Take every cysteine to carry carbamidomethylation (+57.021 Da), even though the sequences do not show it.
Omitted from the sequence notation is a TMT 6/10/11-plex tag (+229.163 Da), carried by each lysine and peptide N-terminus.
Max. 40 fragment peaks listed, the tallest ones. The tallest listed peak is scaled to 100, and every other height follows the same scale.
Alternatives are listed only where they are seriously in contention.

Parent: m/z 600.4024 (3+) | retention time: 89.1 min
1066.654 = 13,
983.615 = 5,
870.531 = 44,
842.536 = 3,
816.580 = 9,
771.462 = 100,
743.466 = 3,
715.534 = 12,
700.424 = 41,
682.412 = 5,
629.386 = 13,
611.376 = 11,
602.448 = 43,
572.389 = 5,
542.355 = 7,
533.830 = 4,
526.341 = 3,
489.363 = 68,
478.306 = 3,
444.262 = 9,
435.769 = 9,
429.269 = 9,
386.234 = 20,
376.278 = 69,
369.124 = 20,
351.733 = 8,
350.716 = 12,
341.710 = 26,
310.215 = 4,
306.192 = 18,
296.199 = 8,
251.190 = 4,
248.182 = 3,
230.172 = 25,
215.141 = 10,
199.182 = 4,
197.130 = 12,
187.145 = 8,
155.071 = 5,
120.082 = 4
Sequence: AQLSAAVLTLLIK, probability 90%
Molecular formula: C78[13C]8H153N17[15N]2O21; Calculated mass: 1798.1698 Da; Precursor error: +8.7 ppm; Matched intensity: 75%; Backbone bonds with an ion: 11 of 12; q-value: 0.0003; Protein: Lon protease homolog, mitochondrial (Lonp1, Q8CGK3); Measured neutral mass: 1798.185 Da; Stretches of unproven order: A1-Q2
Annotation:
ion	m/z
internal LT-CO	187.145
internal LT-H2O	197.130
internal LT	215.141
cleaved tag	230.172
y1	376.278
b2	429.269
y2	489.363
b3	542.355
y3	602.448
b4-H2O	611.376
b4	629.386
b5-H2O	682.412
b5	700.424
y4	715.534
a6	743.466
b6	771.462
y5	816.580
a7	842.536
b7	870.531
b8	983.615
b9-H2O	1066.654

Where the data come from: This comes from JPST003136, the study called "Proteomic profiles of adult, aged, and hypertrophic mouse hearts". The sample was obtained from Mus musculus. The study examines how protein isoform usage in the mouse heart changes with age and with isoproterenol-induced pathological hypertrophy, compared with the fetal gene program. Adult and aged mice of both sexes received saline or isoproterenol by osmotic pump for 7 or 14 days. Left ventricle proteomes were multiplexed with TMT 10-plex. Conditions of this sample: strain: C57BL/6J; material: heart left ventricle. The proteins underwent trypsin digestion. Which instrument and fragmentation? Q Exactive and HCD.